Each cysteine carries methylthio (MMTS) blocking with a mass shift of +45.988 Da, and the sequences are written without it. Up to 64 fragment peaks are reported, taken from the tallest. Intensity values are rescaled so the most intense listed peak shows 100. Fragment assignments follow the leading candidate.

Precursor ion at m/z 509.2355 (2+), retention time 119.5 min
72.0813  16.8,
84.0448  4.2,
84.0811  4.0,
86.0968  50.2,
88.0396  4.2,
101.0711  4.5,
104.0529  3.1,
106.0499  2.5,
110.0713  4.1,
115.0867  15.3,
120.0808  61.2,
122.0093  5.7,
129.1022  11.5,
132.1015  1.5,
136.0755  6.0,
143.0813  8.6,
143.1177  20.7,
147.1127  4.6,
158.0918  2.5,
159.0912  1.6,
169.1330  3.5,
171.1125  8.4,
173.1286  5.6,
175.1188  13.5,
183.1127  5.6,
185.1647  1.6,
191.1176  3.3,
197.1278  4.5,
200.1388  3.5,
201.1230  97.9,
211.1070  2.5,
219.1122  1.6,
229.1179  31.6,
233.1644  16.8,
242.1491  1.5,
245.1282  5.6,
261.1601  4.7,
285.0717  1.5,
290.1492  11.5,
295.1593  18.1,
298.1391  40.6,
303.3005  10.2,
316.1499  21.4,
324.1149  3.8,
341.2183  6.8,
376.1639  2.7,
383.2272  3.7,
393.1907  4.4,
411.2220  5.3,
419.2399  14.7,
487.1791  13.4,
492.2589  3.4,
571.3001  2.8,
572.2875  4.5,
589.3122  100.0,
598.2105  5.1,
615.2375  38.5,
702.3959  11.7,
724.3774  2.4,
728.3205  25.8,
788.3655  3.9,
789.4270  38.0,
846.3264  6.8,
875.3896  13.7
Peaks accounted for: 120.08 immonium F; 86.10 immonium L/I; 615.24 y4; 728.32 y5; 115.09 a2; 875.39 y6; 175.12 y1; 487.18 y3; 290.15 b3; 143.08 b2; 136.08 immonium Y; 598.21 y4-NH3; 101.07 immonium Q; 84.04 immonium Q-NH3; 324.11 y2; 158.09 y1-NH3
Likeliest peptide: AAFLQYCR (confidence 99%)
Modified residues: only the fixed ones; Calculated mass: 1016.4572 Da; Error: -0.7 ppm; Matched intensity: 32%; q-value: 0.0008; Species: Mus musculus

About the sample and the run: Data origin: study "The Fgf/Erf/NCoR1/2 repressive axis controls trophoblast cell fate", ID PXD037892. Organism(s): Mus musculus. Experimental condition: strain: TSGFP trophoblast stem cell line; material: trophoblast stem cells; genotype: Tbl1x-3xFlag overexpression; treatment: PD0325901; dose: 3 µM; extract: anti-FLAG co-immunoprecipitation of nuclear extract, on-bead digest; method: Q Exactive HF. Enzyme: trypsin. Which fragmentation method? HCD.